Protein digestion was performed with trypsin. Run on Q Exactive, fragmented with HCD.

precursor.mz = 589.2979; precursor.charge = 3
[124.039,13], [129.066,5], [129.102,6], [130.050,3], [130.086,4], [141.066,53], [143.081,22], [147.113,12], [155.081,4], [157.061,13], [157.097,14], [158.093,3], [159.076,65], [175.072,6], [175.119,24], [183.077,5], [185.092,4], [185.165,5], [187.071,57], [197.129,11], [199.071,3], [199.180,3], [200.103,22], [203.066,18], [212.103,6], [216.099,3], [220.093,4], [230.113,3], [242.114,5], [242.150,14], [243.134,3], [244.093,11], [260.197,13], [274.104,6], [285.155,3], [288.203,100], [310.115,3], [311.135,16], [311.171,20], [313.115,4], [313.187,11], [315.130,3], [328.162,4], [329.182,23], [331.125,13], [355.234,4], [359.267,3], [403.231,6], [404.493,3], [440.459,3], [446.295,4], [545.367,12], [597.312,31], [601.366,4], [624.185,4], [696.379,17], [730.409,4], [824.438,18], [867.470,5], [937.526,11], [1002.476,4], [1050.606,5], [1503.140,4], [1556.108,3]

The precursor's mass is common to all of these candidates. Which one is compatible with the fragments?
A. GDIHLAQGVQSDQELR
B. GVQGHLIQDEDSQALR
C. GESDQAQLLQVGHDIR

Option C, GESDQAQLLQVGHDIR. Matching the b and y ions to the spectrum gives 3 for A, 4 for B and 10 for C.

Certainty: 99%
Peak labels: y1 175.119; y2 288.203; y3 403.231; y5 597.312; y6 696.379; y7 824.438; y8 937.526; y9 1050.606; b2 187.071; b3 274.104; y1-NH3 158.093; a2 159.076; VG-CO internal 129.102; VG internal 157.097; SD-CO internal 175.072; QA internal 200.103; SD internal 203.066; DQ-CO internal 216.099; DQ internal 244.093; QVG internal 285.155; GHD internal 310.115; SDQ-H2O internal 313.115; AQL internal 313.187; DQA internal 315.130; QAQ internal 328.162; SDQ internal 331.125; QLL internal 355.234
Probably co-isolated: AAVPSGASTGVHEALELR/3 at m/z 588.98, with b2 143.081; b3 242.150; y5 601.366; y6 730.409; y7 867.470